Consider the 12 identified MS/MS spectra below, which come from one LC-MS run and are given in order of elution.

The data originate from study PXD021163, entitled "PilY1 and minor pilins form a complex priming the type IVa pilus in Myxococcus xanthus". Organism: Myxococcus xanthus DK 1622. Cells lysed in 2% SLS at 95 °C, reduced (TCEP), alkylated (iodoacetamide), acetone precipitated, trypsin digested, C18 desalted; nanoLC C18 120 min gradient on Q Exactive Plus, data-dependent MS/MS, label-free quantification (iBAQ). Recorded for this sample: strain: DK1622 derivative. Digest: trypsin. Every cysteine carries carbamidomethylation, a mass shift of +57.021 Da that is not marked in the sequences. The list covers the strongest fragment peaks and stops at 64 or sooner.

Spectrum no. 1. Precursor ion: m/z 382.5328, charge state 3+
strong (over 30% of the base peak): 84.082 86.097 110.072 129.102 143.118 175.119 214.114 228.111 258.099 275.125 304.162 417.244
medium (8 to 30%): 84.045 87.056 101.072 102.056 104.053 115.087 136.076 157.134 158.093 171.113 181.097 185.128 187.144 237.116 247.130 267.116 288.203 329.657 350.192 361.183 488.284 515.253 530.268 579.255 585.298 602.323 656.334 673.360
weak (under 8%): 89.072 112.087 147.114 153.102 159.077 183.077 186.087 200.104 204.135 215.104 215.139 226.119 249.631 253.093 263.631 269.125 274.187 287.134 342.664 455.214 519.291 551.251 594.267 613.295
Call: HHPTANALER, probability 99%
Labelled peaks: 86.097 [imm L/I], 275.125 [b2], 175.119 [y1], 110.072 [imm H], 304.162 [y2], 228.111 [b4-18^2+], 417.244 [y3], 488.284 [y4], 602.323 [y5], 87.056 [imm N], 157.134 [internal AL-28], 84.045 [imm E-18], 237.116 [b4^2+], 102.056 [imm E], 247.130 [a2], 673.360 [y6], 585.298 [y5-17], 185.128 [internal AL], 656.334 [y6-17], 158.093 [y1-17], 329.657 [b6^2+], 112.087 [imm R-17], 186.087 [internal AN], 263.631 [b5-18^2+], 287.134 [y2-17], 455.214 [b4-18]

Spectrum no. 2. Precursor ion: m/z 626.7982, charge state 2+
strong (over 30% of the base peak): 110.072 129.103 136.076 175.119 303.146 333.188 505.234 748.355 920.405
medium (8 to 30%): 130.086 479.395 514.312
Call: YRLEADGDGTR, probability 90%
Labelled peaks: 333.188 [y3], 920.405 [b8], 175.119 [y1], 505.234 [y5], 136.076 [imm Y], 748.355 [b6], 303.146 [b2-17]

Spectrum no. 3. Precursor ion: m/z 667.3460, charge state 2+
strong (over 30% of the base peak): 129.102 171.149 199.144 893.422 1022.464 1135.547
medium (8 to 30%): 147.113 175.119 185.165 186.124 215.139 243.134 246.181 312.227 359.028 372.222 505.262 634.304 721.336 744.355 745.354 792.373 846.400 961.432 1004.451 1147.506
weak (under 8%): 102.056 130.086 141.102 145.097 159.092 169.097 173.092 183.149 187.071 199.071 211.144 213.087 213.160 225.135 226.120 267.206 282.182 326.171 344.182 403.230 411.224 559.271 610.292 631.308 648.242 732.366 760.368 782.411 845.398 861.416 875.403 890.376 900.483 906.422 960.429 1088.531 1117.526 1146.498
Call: VVIETASEGSDVK, probability 99%
Labelled peaks: 171.149 [a2], 199.144 [b2], 129.102 [y1-18], 893.422 [y9], 1135.547 [y11], 1022.464 [y10], 721.336 [y7], 243.134 [internal IE], 792.373 [y8], 215.139 [internal IE-28], 246.181 [y2], 505.262 [y5], 147.113 [y1], 1004.451 [y10-18], 312.227 [b3], 185.165 [internal VI-28], 634.304 [y6], 173.092 [internal TA], 559.271 [y11-18^2+], 344.182 [y3-17], 213.160 [internal VI], 130.086 [y1-17], 875.403 [y9-18], 102.056 [imm E], 145.097 [internal TA-28], 187.071 [internal EG]

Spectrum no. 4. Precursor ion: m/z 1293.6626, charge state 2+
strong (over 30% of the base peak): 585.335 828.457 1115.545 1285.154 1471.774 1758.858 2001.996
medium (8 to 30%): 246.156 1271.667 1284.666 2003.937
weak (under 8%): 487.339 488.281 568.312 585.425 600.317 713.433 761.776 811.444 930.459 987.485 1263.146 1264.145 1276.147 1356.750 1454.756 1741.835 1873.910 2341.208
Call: RITVDKDNTTIVDGAGGQQEIEAR, probability 90%
Labelled peaks: 1115.545 [y11], 585.335 [b5], 1471.774 [b13], 1285.154 [precursor-17^2+], 828.457 [b7], 1758.858 [y17], 2001.996 [y19], 1284.666 [precursor-18^2+], 246.156 [y2], 1454.756 [b13-17], 488.281 [y4], 1873.910 [y18], 568.312 [b5-17], 1356.750 [b12], 930.459 [y8], 713.433 [b6], 1741.835 [y17-17], 987.485 [y9]

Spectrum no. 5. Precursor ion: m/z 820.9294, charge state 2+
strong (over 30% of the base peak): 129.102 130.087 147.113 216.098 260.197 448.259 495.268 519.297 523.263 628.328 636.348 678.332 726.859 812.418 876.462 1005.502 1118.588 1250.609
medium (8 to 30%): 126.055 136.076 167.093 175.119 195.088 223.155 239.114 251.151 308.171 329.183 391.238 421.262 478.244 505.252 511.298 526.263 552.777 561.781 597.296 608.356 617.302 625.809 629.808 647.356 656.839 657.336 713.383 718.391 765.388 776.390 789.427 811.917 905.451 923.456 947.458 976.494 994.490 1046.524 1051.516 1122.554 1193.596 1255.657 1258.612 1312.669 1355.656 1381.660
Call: TNLGHLESAAGAAGMIK, probability 99%
Labelled peaks: 1005.502 [y11], 1118.588 [y12], 216.098 [b2], 147.113 [y1], 523.263 [b5], 876.462 [y10], 260.197 [y2], 495.268 [a5], 636.348 [b6], 628.328 [y13^2+], 129.102 [y1-18], 130.087 [y1-17], 812.418 [precursor-17^2+], 448.259 [y4], 519.297 [y5], 1250.609 [b14], 647.356 [y7], 765.388 [b7], 718.391 [y8], 195.088 [internal GH], 811.917 [precursor-18^2+], 308.171 [internal LGH], 657.336 [y14^2+ isotope], 1381.660 [b15], 789.427 [y9], 1312.669 [y14], 251.151 [internal HL], 561.781 [b12^2+], 608.356 [a6], 713.383 [y15^2+], 625.809 [b14^2+], 656.839 [y14^2+], 1255.657 [y13], 1051.516 [b11], 994.490 [b10], 1122.554 [b12], 552.777 [b12-18^2+], 505.252 [b5-18], 905.451 [b9-18], 526.263 [b11^2+], 167.093 [internal GH-28], 391.238 [y3], 617.302 [b14-17^2+], 923.456 [b9], 329.183 [b3], 597.296 [b13^2+], 1193.596 [b13], 223.155 [internal HL-28], 976.494 [b10-18]

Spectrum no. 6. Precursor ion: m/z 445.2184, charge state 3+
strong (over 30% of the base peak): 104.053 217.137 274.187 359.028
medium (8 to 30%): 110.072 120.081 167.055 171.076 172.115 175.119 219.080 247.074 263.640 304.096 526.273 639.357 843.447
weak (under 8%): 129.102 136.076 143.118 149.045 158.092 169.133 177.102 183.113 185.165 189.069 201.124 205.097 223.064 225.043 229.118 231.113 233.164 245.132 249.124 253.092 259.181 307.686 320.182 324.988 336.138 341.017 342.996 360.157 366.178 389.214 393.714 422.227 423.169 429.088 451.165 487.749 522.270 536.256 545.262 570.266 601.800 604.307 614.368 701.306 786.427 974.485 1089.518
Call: MLDMGFIHDVR, probability 99%
Labelled peaks: 104.053 [imm M], 274.187 [y2], 217.137 [a2], 526.273 [y4], 843.447 [y7], 120.081 [imm F], 219.080 [internal DM-28], 639.357 [y5], 304.096 [internal DMG], 175.119 [y1], 247.074 [internal DM], 263.640 [y4^2+], 110.072 [imm H], 389.214 [y3], 422.227 [y7^2+], 229.118 [internal LD], 320.182 [y5^2+], 253.092 [internal HD], 487.749 [y8^2+], 786.427 [y6], 245.132 [b2], 545.262 [y9^2+], 201.124 [internal LD-28], 336.138 [internal MGF], 177.102 [internal GF-28], 451.165 [internal DMGF], 974.485 [y8], 393.714 [y6^2+], 189.069 [internal MG], 1089.518 [y9], 360.157 [b3], 366.178 [internal IHD], 158.092 [y1-17], 601.800 [y10^2+], 205.097 [internal GF], 536.256 [y9-18^2+]

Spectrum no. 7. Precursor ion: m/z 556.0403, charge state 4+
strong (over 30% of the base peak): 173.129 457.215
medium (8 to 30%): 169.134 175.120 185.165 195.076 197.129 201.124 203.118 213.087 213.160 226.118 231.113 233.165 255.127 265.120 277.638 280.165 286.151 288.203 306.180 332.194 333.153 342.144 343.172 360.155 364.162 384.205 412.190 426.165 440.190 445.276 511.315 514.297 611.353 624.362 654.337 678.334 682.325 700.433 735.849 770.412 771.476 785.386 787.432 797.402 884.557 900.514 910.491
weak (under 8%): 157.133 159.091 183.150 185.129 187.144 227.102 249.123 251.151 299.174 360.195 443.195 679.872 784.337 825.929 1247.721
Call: RADNPQYEPEHLAAALLGQK, probability 99%
Labelled peaks: 457.215 [b4], 277.638 [b5^2+], 343.172 [b3], 771.476 [y8], 624.362 [y12^2+], 332.194 [y3], 511.315 [y10^2+], 884.557 [y9], 682.325 [b6], 700.433 [y7], 440.190 [b4-17], 445.276 [y4], 333.153 [b6-17^2+], 770.412 [y14^2+], 364.162 [internal PEH], 679.872 [y13-18^2+], 299.174 [internal LGQ], 825.929 [y15-17^2+], 1247.721 [y12]

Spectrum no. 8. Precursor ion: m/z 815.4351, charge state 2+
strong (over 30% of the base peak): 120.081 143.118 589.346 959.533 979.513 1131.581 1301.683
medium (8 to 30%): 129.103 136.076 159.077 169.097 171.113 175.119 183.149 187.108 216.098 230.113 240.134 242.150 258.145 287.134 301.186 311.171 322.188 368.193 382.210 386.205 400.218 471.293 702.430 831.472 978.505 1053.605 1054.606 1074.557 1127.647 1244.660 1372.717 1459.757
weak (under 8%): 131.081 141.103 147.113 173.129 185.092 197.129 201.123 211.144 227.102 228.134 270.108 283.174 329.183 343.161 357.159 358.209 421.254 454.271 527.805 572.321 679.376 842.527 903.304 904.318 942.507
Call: AVSAGLGDQELPAVFR, probability 99%
Labelled peaks: 1131.581 [y10], 589.346 [y5], 1301.683 [y12], 143.118 [a2], 959.533 [y8], 120.081 [imm F], 175.119 [y1], 702.430 [y6], 171.113 [b2], 322.188 [y2], 1074.557 [y9], 216.098 [internal SAG], 831.472 [y7], 240.134 [b3-18], 311.171 [b4-18], 1244.660 [y11], 258.145 [b3], 1459.757 [y14], 386.205 [b5], 301.186 [a4], 187.108 [internal VS], 159.077 [internal SA], 1372.717 [y13], 169.097 [internal PA], 368.193 [b5-18], 242.150 [internal AGL], 183.149 [internal LP-28], 141.103 [internal PA-28], 211.144 [internal LP], 942.507 [y8-17], 329.183 [b4], 421.254 [y3], 343.161 [internal GLGD], 358.209 [a5], 572.321 [y5-17], 131.081 [internal SA-28], 228.134 [internal GLG]

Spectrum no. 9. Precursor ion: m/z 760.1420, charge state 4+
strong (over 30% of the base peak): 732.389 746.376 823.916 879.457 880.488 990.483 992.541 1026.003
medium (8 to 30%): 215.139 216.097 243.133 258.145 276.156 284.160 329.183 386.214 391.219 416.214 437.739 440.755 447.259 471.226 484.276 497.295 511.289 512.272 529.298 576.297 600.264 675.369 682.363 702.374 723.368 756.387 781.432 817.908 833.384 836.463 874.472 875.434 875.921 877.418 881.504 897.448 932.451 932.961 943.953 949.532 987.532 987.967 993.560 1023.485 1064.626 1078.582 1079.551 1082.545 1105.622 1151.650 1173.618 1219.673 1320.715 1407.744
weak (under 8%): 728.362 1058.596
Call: TQRPGAAVVLASHDGADFADALKPMLEEK, probability 99%
Labelled peaks: 746.376 [y6], 990.483 [b20^2+], 823.916 [b17^2+], 1026.003 [b21^2+], 781.432 [b8], 276.156 [y2], 1082.545 [b22^2+], 874.472 [y7], 258.145 [y2-18], 897.448 [b18^2+], 1151.650 [b12], 440.755 [b9^2+], 391.219 [b8^2+], 702.374 [b14^2+], 243.133 [internal LE], 817.908 [y15^2+], 215.139 [internal LE-28], 932.961 [b19^2+], 1064.626 [b11], 943.953 [y17^2+], 682.363 [b7], 1173.618 [y10], 471.226 [internal PMLE], 386.214 [b3], 497.295 [b10^2+], 437.739 [y7^2+], 1058.596 [y9], 728.362 [y6-18]
Apparently also in the isolation window: ISTNLLFGVENSVK [z=2] - 416.214 [b4], 447.259 [y4], 529.298 [b5], 576.297 [y5], 675.369 [y6], 732.389 [y7], 879.457 [y8], 992.541 [y9], 1105.622 [y10], 1219.673 [y11], 1320.715 [y12], 1407.744 [y13]

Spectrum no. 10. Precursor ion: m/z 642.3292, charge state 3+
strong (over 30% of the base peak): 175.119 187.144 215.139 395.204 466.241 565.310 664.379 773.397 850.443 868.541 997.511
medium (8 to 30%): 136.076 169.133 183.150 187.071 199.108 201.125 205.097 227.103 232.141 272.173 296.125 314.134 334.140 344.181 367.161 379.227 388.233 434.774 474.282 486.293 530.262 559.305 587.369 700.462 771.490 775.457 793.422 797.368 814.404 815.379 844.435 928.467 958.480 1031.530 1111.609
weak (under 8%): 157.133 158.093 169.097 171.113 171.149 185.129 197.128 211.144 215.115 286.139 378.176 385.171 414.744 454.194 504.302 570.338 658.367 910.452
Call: TLEPESASLFGEVVAYGR, probability 99%
Labelled peaks: 565.310 [y5], 466.241 [y4], 187.144 [a2], 850.443 [y8], 215.139 [b2], 664.379 [y6], 175.119 [y1], 395.204 [y3], 997.511 [y9], 136.076 [imm Y], 227.103 [internal EP], 232.141 [y2], 793.422 [y7], 187.071 [internal GE], 334.140 [internal FGE], 344.181 [b3], 205.097 [internal FG], 815.379 [b8], 797.368 [b8-18], 928.467 [b9], 314.134 [internal PES], 296.125 [internal PES-18], 201.125 [internal SL], 199.108 [internal EP-28], 171.113 [internal VA], 158.093 [y1-17], 286.139 [internal GEV], 910.452 [b9-18], 197.128 [b2-18], 378.176 [y3-17], 215.115 [y2-17], 385.171 [internal PESA]
Apparently also in the isolation window: RLMASVDANTPALLWLR [z=3] - 474.282 [y3], 559.305 [b5], 587.369 [y4], 658.367 [b6], 771.490 [y6], 773.397 [b7], 844.435 [b8], 868.541 [y7], 958.480 [b9]

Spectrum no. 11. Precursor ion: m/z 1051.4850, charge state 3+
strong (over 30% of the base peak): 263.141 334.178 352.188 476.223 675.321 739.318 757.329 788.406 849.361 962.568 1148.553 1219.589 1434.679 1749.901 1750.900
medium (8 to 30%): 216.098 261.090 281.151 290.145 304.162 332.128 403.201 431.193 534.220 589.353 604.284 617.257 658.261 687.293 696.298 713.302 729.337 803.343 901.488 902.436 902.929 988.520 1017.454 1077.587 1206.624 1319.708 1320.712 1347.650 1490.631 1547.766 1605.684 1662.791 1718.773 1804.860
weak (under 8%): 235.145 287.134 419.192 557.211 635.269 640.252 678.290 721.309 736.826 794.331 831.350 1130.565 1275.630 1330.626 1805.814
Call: CTGHTTVPYGTDTVDISQACSLIAQWDR, probability 99%
Labelled peaks: 675.321 [y5], 757.329 [b7], 1148.553 [y9], 1434.679 [y12], 1219.589 [y10], 739.318 [b7-18], 788.406 [y6], 476.223 [y3], 988.520 [y8], 604.284 [y4], 1662.791 [y14], 1347.650 [y11], 534.220 [internal PYGTD], 290.145 [y2], 1017.454 [b9], 901.488 [y7], 687.293 [b13-18^2+], 1605.684 [b15], 696.298 [b13^2+], 1547.766 [y13], 658.261 [b6], 803.343 [b15^2+], 216.098 [internal SQ], 1718.773 [b16], 729.337 [a7], 557.211 [b5], 287.134 [internal SQA], 640.252 [b6-18], 419.192 [internal PYGT], 736.826 [b14-18^2+], 1805.814 [b17], 1330.626 [y11-17], 635.269 [internal PYGTDT]

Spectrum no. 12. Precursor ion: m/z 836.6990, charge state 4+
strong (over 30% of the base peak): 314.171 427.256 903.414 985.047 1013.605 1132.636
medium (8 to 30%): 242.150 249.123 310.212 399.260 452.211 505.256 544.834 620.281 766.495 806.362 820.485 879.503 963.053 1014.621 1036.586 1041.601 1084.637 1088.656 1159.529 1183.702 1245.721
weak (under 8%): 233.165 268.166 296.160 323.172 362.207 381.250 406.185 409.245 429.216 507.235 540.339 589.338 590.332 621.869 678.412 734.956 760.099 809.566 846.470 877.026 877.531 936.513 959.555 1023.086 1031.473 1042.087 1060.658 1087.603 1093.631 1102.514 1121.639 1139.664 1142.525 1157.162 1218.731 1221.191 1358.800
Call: RKPLASLPGPAPGILGNIGDFLGAQPWDVCAR, probability 99%
Labelled peaks: 903.414 [y7], 963.053 [b20^2+], 452.211 [y7^2+], 1159.529 [y10], 1036.586 [b21^2+], 766.495 [b7], 820.485 [b17^2+], 505.256 [y4], 620.281 [y5], 1088.656 [b11], 242.150 [internal LGA], 544.834 [b11^2+], 806.362 [y6], 678.412 [b14^2+], 877.531 [b18^2+ isotope], 1031.473 [y8], 323.172 [internal PGPA], 381.250 [internal PGIL], 734.956 [b15^2+], 507.235 [y8-18^2+], 406.185 [y3], 877.026 [b18^2+], 1102.514 [y9], 1121.639 [b23^2+], 621.869 [b13^2+], 1221.191 [b25^2+], 1060.658 [a11], 268.166 [internal LPG], 1157.162 [b24^2+]
Apparently also in the isolation window: TFLQVAPEALTLLTR [z=2] - 249.123 [b2], 362.207 [b3], 589.338 [b5], 1013.605 [y9], 1084.637 [y10], 1183.702 [y11]